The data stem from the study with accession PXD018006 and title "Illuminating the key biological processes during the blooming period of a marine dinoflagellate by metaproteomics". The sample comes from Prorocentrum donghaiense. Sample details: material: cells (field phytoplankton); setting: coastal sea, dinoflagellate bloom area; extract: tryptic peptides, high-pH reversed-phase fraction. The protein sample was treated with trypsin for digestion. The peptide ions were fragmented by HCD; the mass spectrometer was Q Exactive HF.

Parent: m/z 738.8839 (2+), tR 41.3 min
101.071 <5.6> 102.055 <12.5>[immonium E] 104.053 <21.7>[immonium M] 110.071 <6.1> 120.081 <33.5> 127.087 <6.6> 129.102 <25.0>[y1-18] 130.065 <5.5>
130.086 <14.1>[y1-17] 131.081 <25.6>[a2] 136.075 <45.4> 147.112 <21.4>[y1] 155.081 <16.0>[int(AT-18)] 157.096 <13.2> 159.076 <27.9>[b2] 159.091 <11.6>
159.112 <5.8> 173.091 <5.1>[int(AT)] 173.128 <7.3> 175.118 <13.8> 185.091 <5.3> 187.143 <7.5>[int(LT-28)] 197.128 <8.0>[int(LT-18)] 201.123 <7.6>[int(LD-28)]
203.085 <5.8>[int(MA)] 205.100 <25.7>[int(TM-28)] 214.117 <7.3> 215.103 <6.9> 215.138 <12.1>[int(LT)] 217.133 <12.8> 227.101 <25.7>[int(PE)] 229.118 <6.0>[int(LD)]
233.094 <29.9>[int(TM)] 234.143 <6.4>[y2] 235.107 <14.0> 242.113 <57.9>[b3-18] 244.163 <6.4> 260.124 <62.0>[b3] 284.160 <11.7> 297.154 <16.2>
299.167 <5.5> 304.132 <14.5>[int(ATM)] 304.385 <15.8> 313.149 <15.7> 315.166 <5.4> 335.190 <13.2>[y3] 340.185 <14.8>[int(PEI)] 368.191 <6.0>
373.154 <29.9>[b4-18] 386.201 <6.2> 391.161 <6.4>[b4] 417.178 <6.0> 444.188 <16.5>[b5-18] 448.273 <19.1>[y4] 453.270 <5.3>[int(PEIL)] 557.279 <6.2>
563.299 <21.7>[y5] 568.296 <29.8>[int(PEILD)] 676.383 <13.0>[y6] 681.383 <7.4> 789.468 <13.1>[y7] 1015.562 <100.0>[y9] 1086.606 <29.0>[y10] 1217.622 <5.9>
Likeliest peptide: SATMAPEILDLTSK, probability 99%
PTMs: none
Chemical formula: C63H109N15O23S
Explained intensity: 70%
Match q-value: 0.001
Observed mass: 1475.753 Da
Specificity: one end was not made by the enzyme